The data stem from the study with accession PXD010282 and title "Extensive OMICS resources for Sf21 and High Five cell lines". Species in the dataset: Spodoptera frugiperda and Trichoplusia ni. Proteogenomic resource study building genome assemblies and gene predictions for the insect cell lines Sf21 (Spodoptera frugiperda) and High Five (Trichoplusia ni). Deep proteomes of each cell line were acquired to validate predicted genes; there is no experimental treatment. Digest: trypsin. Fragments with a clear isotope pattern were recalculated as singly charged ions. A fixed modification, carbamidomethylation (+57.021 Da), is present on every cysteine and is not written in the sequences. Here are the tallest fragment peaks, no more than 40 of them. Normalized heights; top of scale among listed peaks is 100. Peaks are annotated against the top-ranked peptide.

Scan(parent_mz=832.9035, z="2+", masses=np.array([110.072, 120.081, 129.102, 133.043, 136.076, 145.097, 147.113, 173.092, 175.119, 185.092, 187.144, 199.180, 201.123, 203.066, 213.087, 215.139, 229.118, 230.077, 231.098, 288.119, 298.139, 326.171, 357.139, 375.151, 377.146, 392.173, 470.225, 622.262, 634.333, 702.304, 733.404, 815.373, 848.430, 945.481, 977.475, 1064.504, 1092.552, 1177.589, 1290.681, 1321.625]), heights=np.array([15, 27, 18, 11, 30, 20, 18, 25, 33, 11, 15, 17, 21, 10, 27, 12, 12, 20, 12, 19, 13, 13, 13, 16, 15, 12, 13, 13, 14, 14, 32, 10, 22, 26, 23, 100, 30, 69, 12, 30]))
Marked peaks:
175.119 → y1
634.333 → y5
733.404 → y6
848.430 → y7
977.475 → y8
1064.504 → y9
1177.589 → y10
1290.681 → y11
173.092 → b2
288.119 → b3
375.151 → b4
357.139 → b4-H2O
470.225 → b5-H2O
145.097 → a2
201.123 → int. SL
203.066 → int. DS
133.043 → immonium C(cam)
Possible sequences:
- TADSLLSEDVCLSVR, 90%
Modifications: only the fixed ones | Calculated mass: 1663.8087 Da | Error: -9.8 ppm | Cleavages seen: 10 of 14 | Neutral mass: 1663.792 Da | Order taken from the database: T1-A2, C11-V14